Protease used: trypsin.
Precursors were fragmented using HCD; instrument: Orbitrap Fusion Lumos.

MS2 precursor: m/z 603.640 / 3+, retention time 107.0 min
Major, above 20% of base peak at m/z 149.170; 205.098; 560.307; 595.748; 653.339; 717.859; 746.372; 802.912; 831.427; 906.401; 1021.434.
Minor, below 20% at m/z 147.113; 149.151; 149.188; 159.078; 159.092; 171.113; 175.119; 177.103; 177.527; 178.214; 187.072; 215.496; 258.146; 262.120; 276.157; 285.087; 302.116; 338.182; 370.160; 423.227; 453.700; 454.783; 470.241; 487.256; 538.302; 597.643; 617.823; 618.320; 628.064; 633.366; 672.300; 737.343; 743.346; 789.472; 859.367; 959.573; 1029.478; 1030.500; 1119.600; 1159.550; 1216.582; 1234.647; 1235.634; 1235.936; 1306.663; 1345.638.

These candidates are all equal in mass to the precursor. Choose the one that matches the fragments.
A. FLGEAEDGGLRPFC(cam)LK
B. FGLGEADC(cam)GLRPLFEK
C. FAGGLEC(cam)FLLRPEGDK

Pick B, FGLGEADC(cam)GLRPLFEK. b and y ions with a match: 3 for A, 16 for B and 4 for C.

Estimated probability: 0.99
Peaks accounted for: 147.113: y_1 | 159.078: internal-GE-CO | 171.113: internal-GL | 177.103: a_2 | 187.072: internal-GE | 205.098: b_2 | 258.146: y_2-H2O | 276.157: y_2 | 423.227: y_3 | 487.256: internal-PLFE | 560.307: y_9^2+ | 597.643: parent-H2O^3+ | 617.823: y_10^2+ | 618.320: y_10^2+ iso1 | 633.366: y_5 | 653.339: y_11^2+ | 672.300: b_7-H2O | 717.859: y_12^2+ | 746.372: y_13^2+ | 789.472: y_6 | 802.912: y_14^2+ | 831.427: y_15^2+ | 959.573: y_8 | 1119.600: y_9 | 1234.647: y_10